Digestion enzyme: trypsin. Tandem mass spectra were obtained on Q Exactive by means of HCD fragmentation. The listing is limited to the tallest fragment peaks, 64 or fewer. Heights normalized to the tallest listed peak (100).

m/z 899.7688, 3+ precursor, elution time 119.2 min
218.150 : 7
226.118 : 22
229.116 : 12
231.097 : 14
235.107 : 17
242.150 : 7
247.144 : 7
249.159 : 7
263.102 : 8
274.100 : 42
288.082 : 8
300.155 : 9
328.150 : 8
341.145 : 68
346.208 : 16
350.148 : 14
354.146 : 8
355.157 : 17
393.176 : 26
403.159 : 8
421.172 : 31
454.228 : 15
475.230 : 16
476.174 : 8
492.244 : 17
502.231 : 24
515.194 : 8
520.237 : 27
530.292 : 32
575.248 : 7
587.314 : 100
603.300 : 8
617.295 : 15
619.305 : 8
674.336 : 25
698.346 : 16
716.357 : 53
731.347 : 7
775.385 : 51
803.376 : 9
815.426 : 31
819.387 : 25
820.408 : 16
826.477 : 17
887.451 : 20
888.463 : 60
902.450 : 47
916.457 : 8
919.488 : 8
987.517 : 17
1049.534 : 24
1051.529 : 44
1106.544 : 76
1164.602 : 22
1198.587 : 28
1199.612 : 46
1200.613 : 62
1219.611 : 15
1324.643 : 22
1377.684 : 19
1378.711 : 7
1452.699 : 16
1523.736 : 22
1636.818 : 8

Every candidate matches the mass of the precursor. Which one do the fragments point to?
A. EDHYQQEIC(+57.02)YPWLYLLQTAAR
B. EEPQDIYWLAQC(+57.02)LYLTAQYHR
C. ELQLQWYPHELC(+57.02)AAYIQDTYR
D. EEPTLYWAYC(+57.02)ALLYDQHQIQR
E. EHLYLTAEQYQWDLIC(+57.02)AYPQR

B fits best. Series b and y, matched ions: 0 for A, 10 for B, 1 for C, 1 for D and 1 for E.

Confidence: good
What each peak is: 231.097: a2, 328.150: a3, 341.145: internal PQD, 355.157: internal EPQ, 454.228: internal PQDI, 520.237: internal QDIY, 603.300: y4, 617.295: internal PQDIY, 674.336: y5, 775.385: y6, 888.463: y7, 1051.529: y8, 1164.602: y9, 1324.643: y10, 1452.699: y11, 1523.736: y12, 1636.818: y13